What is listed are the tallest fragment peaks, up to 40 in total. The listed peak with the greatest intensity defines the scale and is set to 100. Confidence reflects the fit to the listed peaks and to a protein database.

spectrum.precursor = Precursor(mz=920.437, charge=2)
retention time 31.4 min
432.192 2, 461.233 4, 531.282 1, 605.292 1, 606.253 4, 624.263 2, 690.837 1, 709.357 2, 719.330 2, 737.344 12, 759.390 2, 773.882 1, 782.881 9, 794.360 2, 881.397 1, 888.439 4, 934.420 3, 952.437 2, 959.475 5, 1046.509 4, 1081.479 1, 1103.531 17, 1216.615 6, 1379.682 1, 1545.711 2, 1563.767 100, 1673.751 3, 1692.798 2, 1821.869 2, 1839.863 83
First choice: FEPSYLGSAEEVVQER
How sure: 0.99
Lower-ranked matches: n/a
Mods: none | Backbone bonds with an ion: 10 of 15 | Protein match: T-complex protein 1 subunit alpha (PDIGIT_LOCUS1737, A0A9W4XKS5) | Organism: Periconia digitata | Observed mass: 1838.859 Da
Assignments:
y4	531.282
PSYLGS internal	605.292
b5-H2O	606.253
b5	624.263
a6	709.357
b6-H2O	719.330
b6	737.344
y6	759.390
y14-NH3^2	773.882
b7	794.360
b8	881.397
y7	888.439
b9-H2O	934.420
b9	952.437
y8	959.475
y9	1046.509
b10	1081.479
y10	1103.531
y11	1216.615
y12	1379.682
y14	1563.767
y15	1692.798
precursor	1839.863

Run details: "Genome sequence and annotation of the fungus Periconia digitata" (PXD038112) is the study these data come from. Species: Periconia digitata. Recorded for this sample: strain: Y3 (CNCM I-4278); material: mycelium. Enzyme: trypsin. The instrument used was timsTOF Pro.